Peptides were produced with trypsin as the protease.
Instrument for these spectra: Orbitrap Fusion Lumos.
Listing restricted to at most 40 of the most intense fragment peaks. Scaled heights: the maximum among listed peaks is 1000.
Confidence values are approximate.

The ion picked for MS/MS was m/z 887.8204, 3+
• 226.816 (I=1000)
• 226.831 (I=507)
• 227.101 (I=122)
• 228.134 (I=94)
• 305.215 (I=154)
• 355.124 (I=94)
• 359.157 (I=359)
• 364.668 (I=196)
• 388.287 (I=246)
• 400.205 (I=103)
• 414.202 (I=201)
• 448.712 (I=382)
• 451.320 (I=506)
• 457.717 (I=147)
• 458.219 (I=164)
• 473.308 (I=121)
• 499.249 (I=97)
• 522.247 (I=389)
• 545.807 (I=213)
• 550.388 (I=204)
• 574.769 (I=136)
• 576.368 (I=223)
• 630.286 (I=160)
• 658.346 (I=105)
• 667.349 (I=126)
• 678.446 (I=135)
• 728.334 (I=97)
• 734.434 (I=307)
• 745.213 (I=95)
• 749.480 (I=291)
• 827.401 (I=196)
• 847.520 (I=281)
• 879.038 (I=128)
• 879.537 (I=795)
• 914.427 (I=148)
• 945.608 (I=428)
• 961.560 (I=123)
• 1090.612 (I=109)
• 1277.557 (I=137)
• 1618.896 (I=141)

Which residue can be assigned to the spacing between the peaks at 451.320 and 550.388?
That is a gap of 99.068, so it matches valine (V) (residue mass 99.068).

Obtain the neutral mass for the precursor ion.
Using (m/z − 1.00728) × 3, the mass is 2660.439 Da.

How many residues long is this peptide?
Its length is 18 residues.

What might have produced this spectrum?
[+304.2071]-M[+15.9949]EM[+15.9949]VSFSELVLNPVAQVK[+304.2071]
Estimated probability: 99%

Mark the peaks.
mz,ion
451.320,y_1
945.608,y_6
749.480,y_4
550.388,y_2
827.401,b_4
305.215,intact tag
914.427,b_5
1277.557,b_8
678.446,y_3
473.308,y_6²⁺
728.334,b_3

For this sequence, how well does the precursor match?
Taking 887.8211 as the calculated m/z, the error equals -0.8 ppm.

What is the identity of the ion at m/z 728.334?
The ion b_3 accounts for m/z 728.334: the first 3 residues (MEM), charge 1+.

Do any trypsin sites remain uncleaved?
Zero.

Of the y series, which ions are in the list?
y1, y2, y3, y4 and y6.